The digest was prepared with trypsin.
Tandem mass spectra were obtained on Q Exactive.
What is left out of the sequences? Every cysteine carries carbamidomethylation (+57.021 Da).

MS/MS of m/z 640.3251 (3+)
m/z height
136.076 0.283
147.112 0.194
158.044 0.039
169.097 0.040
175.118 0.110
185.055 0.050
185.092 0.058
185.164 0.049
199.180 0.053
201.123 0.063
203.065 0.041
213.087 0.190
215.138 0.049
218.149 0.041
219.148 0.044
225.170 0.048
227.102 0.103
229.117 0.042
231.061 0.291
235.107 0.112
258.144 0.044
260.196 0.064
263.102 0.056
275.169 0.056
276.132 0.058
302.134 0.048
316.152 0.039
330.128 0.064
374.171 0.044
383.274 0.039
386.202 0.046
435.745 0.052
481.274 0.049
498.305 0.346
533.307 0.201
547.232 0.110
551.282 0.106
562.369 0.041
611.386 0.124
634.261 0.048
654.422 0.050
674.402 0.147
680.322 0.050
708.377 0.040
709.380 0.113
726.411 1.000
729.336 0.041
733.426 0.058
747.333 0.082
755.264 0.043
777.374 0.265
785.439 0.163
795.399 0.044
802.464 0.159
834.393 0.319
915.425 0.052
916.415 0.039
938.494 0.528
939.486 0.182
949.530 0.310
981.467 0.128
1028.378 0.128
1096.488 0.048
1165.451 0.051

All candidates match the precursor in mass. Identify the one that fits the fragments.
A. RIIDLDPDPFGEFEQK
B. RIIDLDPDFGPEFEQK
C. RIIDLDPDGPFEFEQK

Option B.

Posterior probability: 0.99
Interpreted peaks:
147.11	y1
275.17	y2
551.28	y4
680.32	y5
777.37	y6
834.39	y7
981.47	y8
1096.49	y9
383.27	b3
498.31	b4
611.39	b5
726.41	b6
938.49	b8
258.14	y2-17
386.20	y3-18
481.27	b4-17
709.38	b6-17
185.09	int. DP-28
201.12	int. ID-28
213.09	int. DP
227.10	int. PE
229.12	int. ID
235.11	int. DF-28
263.10	int. DF
374.17	int. PEF